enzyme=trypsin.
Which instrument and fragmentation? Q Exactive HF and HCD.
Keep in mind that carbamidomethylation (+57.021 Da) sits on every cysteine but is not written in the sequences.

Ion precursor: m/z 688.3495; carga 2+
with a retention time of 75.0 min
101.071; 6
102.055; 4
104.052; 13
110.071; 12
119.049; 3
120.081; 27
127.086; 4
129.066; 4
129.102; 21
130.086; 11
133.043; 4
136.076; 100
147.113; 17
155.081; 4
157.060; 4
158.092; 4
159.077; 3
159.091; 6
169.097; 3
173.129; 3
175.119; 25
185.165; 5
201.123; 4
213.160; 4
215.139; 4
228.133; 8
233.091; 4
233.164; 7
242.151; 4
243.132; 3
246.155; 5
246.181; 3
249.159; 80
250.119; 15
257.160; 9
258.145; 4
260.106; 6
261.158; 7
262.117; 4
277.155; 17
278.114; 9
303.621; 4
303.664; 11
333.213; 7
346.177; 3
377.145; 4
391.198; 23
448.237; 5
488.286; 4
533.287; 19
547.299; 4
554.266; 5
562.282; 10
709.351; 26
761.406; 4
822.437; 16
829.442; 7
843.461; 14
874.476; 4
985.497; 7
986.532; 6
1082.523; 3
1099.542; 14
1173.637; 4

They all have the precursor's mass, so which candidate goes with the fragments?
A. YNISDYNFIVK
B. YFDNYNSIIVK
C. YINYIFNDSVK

The answer is YINYIFNDSVK, option C.

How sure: very strong
What each peak is: 136.076 is immonium Y | 249.159 is a2 | 120.081 is immonium F | 709.351 is y6 | 391.198 is b3 | 129.102 is y1-H2O | 147.113 is y1 | 277.155 is b2 | 822.437 is y7 | 250.119 is internal-NY-CO | 1099.542 is y9 | 130.086 is y1-NH3 | 562.282 is y5 | 278.114 is internal-NY | 228.133 is internal-IN | 233.164 is internal-IF-CO | 333.213 is y3 | 985.497 is y8 | 261.158 is internal-IF | 448.237 is y4 | 554.266 is b4 | 262.117 is internal-FN | 377.145 is internal-FND | 346.177 is y6-H2O^2 | 246.181 is y2 | 1082.523 is y9-NH3